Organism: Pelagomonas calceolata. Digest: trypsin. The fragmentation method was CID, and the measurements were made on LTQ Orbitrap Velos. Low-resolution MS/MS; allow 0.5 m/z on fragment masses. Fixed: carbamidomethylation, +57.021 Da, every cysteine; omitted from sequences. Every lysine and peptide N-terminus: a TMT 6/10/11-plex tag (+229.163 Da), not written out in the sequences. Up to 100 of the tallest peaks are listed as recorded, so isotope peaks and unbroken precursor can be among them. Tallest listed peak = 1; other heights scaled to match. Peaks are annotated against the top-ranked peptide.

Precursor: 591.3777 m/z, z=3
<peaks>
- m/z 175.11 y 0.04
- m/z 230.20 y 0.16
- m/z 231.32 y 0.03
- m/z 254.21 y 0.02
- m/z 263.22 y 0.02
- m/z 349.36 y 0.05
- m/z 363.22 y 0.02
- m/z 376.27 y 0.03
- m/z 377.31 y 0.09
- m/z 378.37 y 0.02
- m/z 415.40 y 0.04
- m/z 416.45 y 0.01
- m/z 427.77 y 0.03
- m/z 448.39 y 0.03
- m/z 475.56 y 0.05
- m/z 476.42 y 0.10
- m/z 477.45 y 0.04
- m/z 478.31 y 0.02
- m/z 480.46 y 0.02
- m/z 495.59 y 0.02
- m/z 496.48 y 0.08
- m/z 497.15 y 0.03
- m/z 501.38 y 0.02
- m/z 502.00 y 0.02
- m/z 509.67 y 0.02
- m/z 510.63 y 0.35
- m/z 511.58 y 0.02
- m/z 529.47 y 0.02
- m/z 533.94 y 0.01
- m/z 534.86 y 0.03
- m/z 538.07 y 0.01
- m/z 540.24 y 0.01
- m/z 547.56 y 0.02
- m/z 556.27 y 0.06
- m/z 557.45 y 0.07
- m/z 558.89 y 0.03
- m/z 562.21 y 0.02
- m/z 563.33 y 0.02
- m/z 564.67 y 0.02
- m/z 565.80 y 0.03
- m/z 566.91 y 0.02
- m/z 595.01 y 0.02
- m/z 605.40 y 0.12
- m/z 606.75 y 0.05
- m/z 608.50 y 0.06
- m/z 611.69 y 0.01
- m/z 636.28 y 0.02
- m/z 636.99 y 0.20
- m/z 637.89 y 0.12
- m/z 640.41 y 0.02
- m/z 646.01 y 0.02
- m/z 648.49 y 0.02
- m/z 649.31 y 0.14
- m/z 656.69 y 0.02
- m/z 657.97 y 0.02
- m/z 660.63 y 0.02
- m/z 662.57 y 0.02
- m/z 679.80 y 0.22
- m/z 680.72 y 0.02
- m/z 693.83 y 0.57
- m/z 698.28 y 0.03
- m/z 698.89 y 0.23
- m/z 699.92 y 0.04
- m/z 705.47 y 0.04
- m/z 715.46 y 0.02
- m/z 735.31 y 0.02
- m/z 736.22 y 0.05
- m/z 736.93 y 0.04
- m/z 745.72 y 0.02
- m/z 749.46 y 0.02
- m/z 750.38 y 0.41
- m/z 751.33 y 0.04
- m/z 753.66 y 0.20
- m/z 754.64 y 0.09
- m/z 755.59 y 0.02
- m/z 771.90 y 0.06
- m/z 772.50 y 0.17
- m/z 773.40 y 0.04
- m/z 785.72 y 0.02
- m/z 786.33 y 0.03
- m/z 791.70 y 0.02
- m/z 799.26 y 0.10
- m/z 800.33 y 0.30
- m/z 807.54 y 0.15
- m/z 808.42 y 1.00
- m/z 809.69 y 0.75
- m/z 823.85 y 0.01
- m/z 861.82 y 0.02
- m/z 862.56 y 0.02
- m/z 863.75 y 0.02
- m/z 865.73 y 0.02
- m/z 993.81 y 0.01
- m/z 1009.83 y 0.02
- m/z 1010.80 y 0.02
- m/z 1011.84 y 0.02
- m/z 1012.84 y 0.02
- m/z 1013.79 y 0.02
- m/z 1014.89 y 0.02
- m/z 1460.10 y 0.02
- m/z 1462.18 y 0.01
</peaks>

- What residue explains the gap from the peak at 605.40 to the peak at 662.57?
  Peak-to-peak difference 57.17; matches glycine (G), residue mass 57.02.

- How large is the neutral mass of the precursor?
  1771.111 Da, which is the difference m/z − 1.00728 multiplied by 3.

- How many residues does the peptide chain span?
  Length: 12 residues.

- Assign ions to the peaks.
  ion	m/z
b_9++	693.83
b_10++	750.38
b_5++	510.63
y_11++	698.89
y_7	753.66
b_8++	636.99
y_10++	649.31
b_3	605.40
b_2	476.42
y_7 13C	754.64
b_1 or y_7++	377.31
y_5	557.45
b_7++	608.50
a_1	349.36
y_1	175.11
b_2 13C	477.45
b_6++	558.89
a_2	448.39
b_4	662.57

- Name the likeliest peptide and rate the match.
  1. FVEGKPVGLLVR 99%

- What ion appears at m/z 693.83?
  Ion b_9++ is the peak at m/z 693.83: the first 9 residues (FVEGKPVGL), charge 2+.

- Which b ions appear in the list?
  b2, b3, b4, b5, b6, b7, b8, b9 and b10.

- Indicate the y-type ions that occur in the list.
  y1, y5, y7, y10 and y11.